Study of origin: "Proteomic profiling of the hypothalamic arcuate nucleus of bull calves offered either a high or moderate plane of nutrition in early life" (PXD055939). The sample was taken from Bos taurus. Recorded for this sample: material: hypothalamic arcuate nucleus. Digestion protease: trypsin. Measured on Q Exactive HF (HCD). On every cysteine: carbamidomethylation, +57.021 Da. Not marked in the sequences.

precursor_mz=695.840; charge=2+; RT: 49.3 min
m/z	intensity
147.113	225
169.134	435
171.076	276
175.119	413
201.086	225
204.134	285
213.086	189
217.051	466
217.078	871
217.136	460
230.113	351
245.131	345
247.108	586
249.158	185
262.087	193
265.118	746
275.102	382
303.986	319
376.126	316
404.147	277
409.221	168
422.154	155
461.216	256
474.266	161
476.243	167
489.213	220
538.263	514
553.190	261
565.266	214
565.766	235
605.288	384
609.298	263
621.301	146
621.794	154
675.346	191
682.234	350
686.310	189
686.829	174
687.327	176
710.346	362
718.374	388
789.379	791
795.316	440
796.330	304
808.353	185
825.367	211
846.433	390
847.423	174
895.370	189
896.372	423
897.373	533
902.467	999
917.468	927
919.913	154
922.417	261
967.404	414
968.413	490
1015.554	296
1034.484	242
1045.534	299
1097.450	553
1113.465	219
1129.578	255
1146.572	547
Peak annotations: y1 at 175.119, y4 at 474.266, y6 at 675.346, y7 at 789.379, y8 at 902.467, y9 at 1015.554, y10 at 1129.578, b2 at 262.087, b3 at 376.126, b4 at 489.213, a4 at 461.216, p-H2O++ at 686.829, p-NH3++ at 687.327
Best match: CTNILNSNGELR
Confidence in the match: very strong, 99%
Not ruled out: none
Mods: only the fixed ones; Monoisotopic mass: 1389.6671 Da; Backbone bonds with an ion: 7 of 11; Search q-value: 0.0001; Source protein: Calcium-transporting ATPase (ATP2B3, F1MS16); Location: 609-620; Taxon: Bos taurus; Residues the ladder does not order: C1-T2, S7-N8, G9-L11